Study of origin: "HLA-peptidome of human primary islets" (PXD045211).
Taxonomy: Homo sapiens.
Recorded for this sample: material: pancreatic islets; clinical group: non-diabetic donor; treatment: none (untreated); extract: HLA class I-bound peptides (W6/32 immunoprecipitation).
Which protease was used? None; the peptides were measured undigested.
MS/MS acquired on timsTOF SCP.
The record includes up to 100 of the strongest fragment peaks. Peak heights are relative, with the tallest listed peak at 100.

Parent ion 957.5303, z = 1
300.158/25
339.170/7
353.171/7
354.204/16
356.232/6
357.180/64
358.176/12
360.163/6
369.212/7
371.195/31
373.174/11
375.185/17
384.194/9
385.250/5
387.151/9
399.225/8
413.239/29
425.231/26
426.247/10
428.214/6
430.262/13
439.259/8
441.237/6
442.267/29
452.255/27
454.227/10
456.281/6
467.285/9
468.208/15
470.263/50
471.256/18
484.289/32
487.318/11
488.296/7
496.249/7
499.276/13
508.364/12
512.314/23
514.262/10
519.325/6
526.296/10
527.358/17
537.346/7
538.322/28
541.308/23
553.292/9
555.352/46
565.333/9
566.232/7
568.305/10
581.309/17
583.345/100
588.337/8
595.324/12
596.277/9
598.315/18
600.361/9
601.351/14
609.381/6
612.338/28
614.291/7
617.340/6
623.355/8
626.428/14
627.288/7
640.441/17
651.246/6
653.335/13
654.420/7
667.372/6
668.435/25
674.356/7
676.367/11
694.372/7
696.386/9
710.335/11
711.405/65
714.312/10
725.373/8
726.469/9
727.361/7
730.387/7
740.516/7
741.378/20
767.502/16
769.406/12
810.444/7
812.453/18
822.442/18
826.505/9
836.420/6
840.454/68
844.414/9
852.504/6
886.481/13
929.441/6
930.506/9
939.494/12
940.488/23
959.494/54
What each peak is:
y3 +QEV	375.185
y5 +LL	601.351
y6 +E	730.387
y8 +VG	886.481
b4	357.180
b5 +L	470.263
b6 +L	583.345
b7 +Q	711.405
b8 +E	840.454
y4-NH3	471.256
y7-H2O	769.406
b4-H2O	339.170
b5-H2O	452.255
b6-H2O	565.333
b7-NH3	694.372
b8-H2O	822.442
a5	442.267
a6	555.352
a8	812.453
parent-H2O	939.494
parent-NH3	940.488
internal GEL	300.158
internal LQE	371.195
internal VGEL	399.225
internal GELL	413.239
Sequence: AVGELLQEV [confident]
Theoretical neutral mass: 956.5179 Da
Precursor error: +5.4 ppm
Bond coverage: 7 of 8
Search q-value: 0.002
From protein: ATP-binding cassette sub-family F member 3 (ABCF3, Q9NUQ8)
Residues: 43-51
Stretches of unproven order: V2-G3